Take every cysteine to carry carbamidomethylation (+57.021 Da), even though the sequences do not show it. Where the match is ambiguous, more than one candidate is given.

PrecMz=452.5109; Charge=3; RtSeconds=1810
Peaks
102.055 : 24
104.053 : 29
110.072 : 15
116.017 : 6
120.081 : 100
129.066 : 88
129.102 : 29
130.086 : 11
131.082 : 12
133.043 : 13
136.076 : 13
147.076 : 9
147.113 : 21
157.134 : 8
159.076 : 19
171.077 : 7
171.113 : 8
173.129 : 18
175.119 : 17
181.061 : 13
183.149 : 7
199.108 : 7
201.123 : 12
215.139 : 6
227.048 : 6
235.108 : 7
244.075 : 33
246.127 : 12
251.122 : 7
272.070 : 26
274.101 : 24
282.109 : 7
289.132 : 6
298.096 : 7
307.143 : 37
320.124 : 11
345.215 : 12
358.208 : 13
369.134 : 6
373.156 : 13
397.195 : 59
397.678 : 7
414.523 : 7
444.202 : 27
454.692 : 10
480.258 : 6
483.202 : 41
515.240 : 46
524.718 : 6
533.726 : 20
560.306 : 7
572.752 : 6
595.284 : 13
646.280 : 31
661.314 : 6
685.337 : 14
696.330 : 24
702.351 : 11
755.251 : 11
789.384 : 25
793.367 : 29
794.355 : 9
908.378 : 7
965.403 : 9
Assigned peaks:
| m/z | ion |
|---|---|
| 147.113 | y1 |
| 307.143 | y2 |
| 444.202 | y3 |
| 515.240 | y4 |
| 646.280 | y5 |
| 908.378 | y7 |
| 454.692 | y7^2 |
| 965.403 | y8 |
| 483.202 | y8^2 |
| 533.726 | y9^2 |
| 129.102 | y1-18 |
| 130.086 | y1-17 |
| 289.132 | y2-18 |
| 524.718 | y9-18^2 |
| 272.070 | b2-18 |
| 102.055 | a1 |
| 274.101 | int(TGD) |
| 320.124 | int(GDF) |
| 369.134 | int(AHC) |
| 104.053 | M immonium |
| 110.072 | H immonium |
| 120.081 | F immonium |
| 133.043 | C(cam) immonium |
Likeliest peptide: ECTGDFMAHCK - high
Modified residues: only the fixed ones | Molecular formula: C54H82N16O19S3 | Calculated mass: 1354.5104 Da | Intensity explained: 48% | Bonds covered: 8 of 10 | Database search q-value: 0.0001

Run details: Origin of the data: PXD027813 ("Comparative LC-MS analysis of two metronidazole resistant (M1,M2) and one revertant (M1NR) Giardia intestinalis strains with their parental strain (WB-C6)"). Organism(s): Giardia lamblia ATCC 50803. The sample: material: trophozoite cells; medium: TYI-S-33; strain: WB-C6; genotype: parental, metronidazole sensitive. The protein sample was treated with trypsin for digestion. MS instrument: Q Exactive Plus | fragmentation: HCD.